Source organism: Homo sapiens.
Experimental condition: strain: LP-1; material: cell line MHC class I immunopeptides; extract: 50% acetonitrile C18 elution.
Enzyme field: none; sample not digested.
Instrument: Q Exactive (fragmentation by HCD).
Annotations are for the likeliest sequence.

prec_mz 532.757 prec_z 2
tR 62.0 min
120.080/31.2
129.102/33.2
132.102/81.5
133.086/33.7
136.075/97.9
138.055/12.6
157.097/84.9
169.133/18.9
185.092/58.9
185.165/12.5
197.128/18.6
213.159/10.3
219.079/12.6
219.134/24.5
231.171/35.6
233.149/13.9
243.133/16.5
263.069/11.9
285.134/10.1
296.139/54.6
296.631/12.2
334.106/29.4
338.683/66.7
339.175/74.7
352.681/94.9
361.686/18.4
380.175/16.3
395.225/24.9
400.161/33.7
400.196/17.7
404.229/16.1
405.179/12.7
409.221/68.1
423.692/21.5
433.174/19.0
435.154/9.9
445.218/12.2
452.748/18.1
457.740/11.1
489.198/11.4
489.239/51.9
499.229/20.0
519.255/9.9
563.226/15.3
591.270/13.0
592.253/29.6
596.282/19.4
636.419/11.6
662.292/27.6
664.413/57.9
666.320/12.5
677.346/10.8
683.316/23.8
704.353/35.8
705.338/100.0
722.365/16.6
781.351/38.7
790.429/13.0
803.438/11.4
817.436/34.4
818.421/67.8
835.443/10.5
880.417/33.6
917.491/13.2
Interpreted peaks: [(132.10, "y1"), (219.13, "y2"), (519.26, "y4"), (666.32, "y5"), (781.35, "y6"), (880.42, "y7"), (489.24, "y8²⁺"), (185.09, "b2"), (683.32, "b6"), (423.69, "b7²⁺"), (157.10, "a2"), (400.16, "internal DFH"), (499.23, "internal VDFH"), (563.23, "internal DFHY"), (596.28, "internal PVDFH"), (120.08, "imm F"), (136.08, "imm Y")]
Proposed peptide: SPVDFHYSL [secure, 99%]
Monoisotopic mass: 1063.4975 Da
Matched intensity: 34%
Bond coverage: 8 of 8
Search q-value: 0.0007
From protein: Pro-neuregulin-2, membrane-bound isoform (NRG2, O14511)
Organism: Homo sapiens
Precursor neutral mass: 1063.499 Da
Residues the ladder does not order: none